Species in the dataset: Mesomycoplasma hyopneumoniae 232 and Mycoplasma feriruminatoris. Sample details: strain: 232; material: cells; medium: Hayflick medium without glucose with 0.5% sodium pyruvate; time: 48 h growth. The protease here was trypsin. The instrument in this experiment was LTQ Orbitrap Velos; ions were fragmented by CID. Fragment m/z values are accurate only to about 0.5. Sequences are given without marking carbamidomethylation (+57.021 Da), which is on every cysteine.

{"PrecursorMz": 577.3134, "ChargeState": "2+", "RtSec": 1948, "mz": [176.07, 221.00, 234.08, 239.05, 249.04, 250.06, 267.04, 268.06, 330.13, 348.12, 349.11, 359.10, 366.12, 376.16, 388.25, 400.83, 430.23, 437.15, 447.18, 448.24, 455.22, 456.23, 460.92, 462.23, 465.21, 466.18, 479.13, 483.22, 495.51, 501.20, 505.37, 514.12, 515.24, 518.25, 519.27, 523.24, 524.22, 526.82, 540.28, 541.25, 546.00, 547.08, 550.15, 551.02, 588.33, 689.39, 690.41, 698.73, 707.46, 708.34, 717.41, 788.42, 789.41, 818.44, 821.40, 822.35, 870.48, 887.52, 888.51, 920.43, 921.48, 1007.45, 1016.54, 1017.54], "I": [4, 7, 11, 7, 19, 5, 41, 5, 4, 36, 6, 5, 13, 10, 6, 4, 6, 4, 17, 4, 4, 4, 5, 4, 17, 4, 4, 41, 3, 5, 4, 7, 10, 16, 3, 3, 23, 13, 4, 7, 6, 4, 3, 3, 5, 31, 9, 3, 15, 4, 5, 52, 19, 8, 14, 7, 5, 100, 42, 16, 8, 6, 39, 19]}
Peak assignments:
ion	m/z
y2 +SK	234.08
y6	689.39
y7 +V	788.42
y8 +V	887.52
y9 +E	1016.54
b2 +HE	267.04
b3 +V	366.12
b4 +V	465.21
b6 +IE	707.46
b7 +N	821.40
b8 +V	920.43
b9 +S	1007.45
y4-NH3	430.23
y8-NH3	870.48
b2-H2O	249.04
b3-H2O	348.12
a2	239.05
a4	437.15
y4 or b4-H2O	447.18
b4+i	466.18
y6+i	690.41
b6+i	708.34
y7+i	789.41
b7+i	822.35
y8+i	888.51
b8+i	921.48
y9+i	1017.54
Interpretation: HEVVIENVSK - 99%
Mods: none
Monoisotopic mass: 1152.6139 Da
Matched intensity: 68%
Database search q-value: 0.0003
Protein match: Transcription termination/antitermination protein NusA (nusA, Q5ZZV4)
Protein positions: 206-215
Organism: Mesomycoplasma hyopneumoniae
Precursor neutral mass: 1152.612 Da